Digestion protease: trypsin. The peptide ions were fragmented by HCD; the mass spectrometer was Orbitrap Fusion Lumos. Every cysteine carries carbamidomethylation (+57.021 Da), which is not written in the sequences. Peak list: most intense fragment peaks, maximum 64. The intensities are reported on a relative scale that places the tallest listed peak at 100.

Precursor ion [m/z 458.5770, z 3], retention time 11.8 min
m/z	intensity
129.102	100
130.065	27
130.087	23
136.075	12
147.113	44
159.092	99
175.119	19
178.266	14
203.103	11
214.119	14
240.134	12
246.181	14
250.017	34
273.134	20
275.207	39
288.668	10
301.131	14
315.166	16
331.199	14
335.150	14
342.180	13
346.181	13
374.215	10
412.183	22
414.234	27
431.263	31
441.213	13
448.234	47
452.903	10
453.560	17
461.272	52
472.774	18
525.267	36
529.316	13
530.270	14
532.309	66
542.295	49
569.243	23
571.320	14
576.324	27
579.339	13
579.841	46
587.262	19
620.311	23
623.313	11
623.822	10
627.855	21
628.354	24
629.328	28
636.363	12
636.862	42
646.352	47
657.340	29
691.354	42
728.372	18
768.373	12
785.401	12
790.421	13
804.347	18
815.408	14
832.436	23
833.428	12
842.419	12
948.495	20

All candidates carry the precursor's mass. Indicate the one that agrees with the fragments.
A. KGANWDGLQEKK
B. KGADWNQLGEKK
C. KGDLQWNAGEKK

C, which is KGDLQWNAGEKK. Matches (b and y ions) = 5 for A, 4 for B and 11 for C.

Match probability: 0.99
Assignments: y1-18 at 129.102; y1-17 at 130.087; y1 at 147.113; imm W at 159.092; y2 at 275.207; y6-17^2 at 315.166; b4 at 414.234; parent-17^3 at 452.903; y4 at 461.272; b5-17 at 525.267; y5 at 532.309; b5 at 542.295; y11^2 at 623.313; y6-17 at 629.328; y6 at 646.352; b6 at 728.372; y7-17 at 815.408; y7 at 832.436; b7 at 842.419
Looks chimeric with: HYQGTVDKLCR (3+, m/z 459.56): y1 at 175.119; b2 at 301.131; y2 at 335.150; y3 at 448.234; y5 at 691.354; y6 at 790.421; y8 at 948.495